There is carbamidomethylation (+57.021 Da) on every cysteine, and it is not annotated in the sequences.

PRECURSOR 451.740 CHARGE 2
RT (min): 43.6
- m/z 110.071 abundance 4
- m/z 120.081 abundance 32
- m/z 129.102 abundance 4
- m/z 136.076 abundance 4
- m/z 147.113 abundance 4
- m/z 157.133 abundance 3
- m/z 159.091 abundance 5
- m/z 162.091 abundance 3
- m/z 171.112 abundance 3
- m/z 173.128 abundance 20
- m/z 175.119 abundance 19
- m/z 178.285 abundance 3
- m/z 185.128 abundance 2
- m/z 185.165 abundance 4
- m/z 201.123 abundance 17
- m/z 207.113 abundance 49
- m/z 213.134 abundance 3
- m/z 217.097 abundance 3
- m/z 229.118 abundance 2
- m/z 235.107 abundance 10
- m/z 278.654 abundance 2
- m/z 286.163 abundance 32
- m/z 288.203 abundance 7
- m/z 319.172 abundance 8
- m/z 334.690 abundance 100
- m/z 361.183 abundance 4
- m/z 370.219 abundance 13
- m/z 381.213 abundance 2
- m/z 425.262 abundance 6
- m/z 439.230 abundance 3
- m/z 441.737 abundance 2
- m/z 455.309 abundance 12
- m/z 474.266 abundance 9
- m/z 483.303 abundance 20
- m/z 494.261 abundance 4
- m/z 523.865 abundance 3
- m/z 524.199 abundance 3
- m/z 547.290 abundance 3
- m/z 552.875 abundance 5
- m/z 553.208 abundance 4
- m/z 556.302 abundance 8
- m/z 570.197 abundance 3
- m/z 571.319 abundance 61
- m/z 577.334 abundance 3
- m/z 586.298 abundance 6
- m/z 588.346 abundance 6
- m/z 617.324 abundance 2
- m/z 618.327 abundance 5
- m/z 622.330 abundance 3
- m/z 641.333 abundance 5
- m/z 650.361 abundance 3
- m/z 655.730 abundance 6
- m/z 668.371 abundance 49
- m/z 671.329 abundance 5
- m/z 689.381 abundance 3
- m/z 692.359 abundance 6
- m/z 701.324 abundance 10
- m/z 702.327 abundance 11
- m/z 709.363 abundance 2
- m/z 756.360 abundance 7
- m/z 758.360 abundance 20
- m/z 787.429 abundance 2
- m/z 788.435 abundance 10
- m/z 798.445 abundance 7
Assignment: SFPPLADR, probability 0.99
PTMs: none
Elemental formula: C41H63N11O12
Theoretical neutral mass: 901.4658 Da
Intensity explained: 56%
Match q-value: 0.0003
From protein: DNA-dependent protein kinase catalytic subunit (PRKDC, P78527)
Residues: 2370-2377
Observed mass: 901.465 Da
Residues the ladder does not order: S1-F2, A6-D7
Assigned peaks:
ion	m/z
imm. F	120.081
internal LA-CO	157.133
y1	175.119
internal LA	185.128
a2	207.113
b2-H2O	217.097
b2	235.107
y5²⁺	286.163
y6²⁺	334.690
y3	361.183
y4	474.266
internal PPLAD	494.261
y5	571.319
y6-H2O	650.361
y6	668.371

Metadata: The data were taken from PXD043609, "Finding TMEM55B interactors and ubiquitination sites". The sample is from Homo sapiens. The sample: strain: U2OS; material: cells; genotype: overexpression of TMEM55B-GFP; extract: GFP immunoprecipitation, gel bands. Proteolytic enzyme: trypsin. Mass spectrometer: Orbitrap Fusion Lumos. Fragmentation method: HCD.